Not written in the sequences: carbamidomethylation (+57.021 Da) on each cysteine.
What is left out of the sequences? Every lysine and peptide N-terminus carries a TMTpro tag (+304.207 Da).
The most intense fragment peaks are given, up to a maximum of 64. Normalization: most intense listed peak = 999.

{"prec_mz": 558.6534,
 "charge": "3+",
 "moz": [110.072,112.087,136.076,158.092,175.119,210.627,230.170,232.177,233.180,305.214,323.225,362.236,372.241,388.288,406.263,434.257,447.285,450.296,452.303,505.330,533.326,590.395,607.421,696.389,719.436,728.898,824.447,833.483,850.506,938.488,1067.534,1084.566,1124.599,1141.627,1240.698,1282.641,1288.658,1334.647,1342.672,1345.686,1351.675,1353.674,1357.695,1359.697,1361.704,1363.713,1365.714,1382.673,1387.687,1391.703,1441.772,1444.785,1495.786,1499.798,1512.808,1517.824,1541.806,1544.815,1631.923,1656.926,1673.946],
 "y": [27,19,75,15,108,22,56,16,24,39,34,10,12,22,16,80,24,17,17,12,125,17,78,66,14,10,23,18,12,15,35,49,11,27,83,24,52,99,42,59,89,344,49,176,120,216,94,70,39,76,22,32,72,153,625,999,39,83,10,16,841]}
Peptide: EVYQNEKR 90%
Modified residues: only the fixed ones
Explained intensity: 30%
Cleavages seen: 7 of 7
Protein's organism: Python bivittatus
Fragment assignments: 112.087 = imm. R-17, 136.076 = imm. Y, 158.092 = y1-17, 175.119 = y1, 305.214 = tag ion, 406.263 = a1, 434.257 = b1, 505.330 = a2, 533.326 = b2, 590.395 = y2-17, 607.421 = y2, 696.389 = b3, 719.436 = y3-17, 824.447 = b4, 833.483 = y4-17, 850.506 = y4, 938.488 = b5, 1067.534 = b6, 1124.599 = y6-17, 1141.627 = y6, 1240.698 = y7, 1673.946 = p

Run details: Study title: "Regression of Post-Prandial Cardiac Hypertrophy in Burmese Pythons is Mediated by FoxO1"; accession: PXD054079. Organism(s): Python bivittatus. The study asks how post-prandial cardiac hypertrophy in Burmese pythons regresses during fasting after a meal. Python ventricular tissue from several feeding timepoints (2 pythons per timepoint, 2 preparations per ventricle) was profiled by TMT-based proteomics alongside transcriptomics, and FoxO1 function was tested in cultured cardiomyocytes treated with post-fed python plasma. The sample: material: heart ventricle tissue; mixed: pooled feeding timepoints (TMT multiplex). Proteins were proteolysed with trypsin. These spectra were measured on Q Exactive HF-X. Peaks come from MaxQuant's processed lists, in which most multiply charged fragments are given as 1+.